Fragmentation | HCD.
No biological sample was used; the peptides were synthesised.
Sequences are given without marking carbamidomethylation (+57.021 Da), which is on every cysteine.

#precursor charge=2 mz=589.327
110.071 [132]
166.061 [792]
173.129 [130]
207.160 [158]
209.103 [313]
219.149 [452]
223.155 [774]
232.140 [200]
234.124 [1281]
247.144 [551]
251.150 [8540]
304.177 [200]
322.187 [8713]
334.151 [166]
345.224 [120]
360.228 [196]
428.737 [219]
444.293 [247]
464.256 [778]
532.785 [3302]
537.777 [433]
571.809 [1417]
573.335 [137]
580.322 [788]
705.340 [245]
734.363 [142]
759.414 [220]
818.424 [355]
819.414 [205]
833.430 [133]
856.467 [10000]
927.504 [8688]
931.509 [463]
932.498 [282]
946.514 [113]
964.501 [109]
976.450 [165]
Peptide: LHAPWEVLGR [secure]
Chemical formula: C55H84N16O13 | Share of listed intensity explained: 86% | Measured neutral mass: 1176.639 Da
Ion assignments: 856.467 [y7], 322.187 [b3], 927.504 [y8], 251.150 [b2], 532.785 [y9²⁺], 580.322 [parent-H2O²⁺], 464.256 [y8²⁺], 223.155 [a2], 209.103 [int. HA], 444.293 [y4], 759.414 [y6], 428.737 [y7²⁺], 304.177 [b3-H2O], 232.140 [y2], 734.363 [b6], 573.335 [y5], 833.430 [b7], 110.071 [immonium H], 345.224 [y3], 946.514 [b8]